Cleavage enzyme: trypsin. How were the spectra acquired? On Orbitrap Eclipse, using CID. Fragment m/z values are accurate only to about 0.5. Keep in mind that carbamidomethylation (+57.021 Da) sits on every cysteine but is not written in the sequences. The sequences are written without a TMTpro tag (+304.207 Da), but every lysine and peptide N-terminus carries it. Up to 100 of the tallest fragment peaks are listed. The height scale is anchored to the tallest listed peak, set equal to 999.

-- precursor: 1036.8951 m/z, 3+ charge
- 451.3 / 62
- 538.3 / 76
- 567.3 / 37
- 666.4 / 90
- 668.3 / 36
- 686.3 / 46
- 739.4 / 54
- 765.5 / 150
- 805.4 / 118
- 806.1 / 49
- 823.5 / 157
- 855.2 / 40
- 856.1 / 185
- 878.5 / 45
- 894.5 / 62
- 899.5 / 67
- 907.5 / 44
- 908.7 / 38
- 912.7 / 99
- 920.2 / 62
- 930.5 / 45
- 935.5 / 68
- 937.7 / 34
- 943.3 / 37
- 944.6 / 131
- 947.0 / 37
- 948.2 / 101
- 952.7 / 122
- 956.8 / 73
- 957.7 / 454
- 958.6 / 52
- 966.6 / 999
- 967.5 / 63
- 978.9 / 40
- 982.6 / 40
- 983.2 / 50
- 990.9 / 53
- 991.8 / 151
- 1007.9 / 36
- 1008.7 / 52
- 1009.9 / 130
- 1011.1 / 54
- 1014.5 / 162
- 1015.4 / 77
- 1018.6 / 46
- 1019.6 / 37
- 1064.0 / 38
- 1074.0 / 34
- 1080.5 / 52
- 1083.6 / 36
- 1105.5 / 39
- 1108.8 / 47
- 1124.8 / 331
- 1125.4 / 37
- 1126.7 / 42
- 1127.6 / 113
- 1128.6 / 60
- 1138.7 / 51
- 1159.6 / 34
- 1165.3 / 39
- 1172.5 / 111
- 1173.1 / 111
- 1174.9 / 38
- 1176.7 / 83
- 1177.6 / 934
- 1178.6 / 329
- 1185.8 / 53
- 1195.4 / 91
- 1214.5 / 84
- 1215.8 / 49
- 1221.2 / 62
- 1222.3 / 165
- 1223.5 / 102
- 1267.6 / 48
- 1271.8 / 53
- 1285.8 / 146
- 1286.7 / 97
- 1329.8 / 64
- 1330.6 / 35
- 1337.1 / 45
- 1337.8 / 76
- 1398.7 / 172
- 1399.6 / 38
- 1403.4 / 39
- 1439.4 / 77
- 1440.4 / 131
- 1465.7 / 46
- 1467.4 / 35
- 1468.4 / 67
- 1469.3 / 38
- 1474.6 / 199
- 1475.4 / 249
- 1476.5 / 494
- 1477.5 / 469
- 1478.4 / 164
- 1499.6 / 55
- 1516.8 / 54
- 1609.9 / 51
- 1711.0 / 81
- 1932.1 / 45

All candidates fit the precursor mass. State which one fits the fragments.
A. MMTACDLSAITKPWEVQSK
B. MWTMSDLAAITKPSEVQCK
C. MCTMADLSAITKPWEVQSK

A, that is, MMTACDLSAITKPWEVQSK.

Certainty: 0.99
Fragment assignments: b12++ at 966.6, y7 at 1177.6, b12-H2O++ at 957.7, y7 isotope at 1178.6, y9++ at 856.1, b10 at 1398.7, b16++ at 1222.3, b6 at 1014.5, y12++ at 991.8, y4 at 765.5, b7 at 1127.6, b15++ at 1172.5, y11++ at 948.2, y10++ at 912.7, y3 at 666.4, b8 at 1214.5, y15-H2O++ at 1176.7, y9 at 1711.0, b6 isotope at 1015.4, y2 at 538.3, b5 at 899.5, b18++ at 1329.8, y1 at 451.3, y5 at 894.5, y16++ at 1221.2, b7 isotope at 1128.6, b4 at 739.4, y15++ at 1185.8, y17++ at 1271.8, y6 at 1080.5, y8 at 1609.9, b9-H2O at 1267.6, b12 at 1932.1, b10 isotope at 1399.6, b2 at 567.3, b3 at 668.3, y7-H2O at 1159.6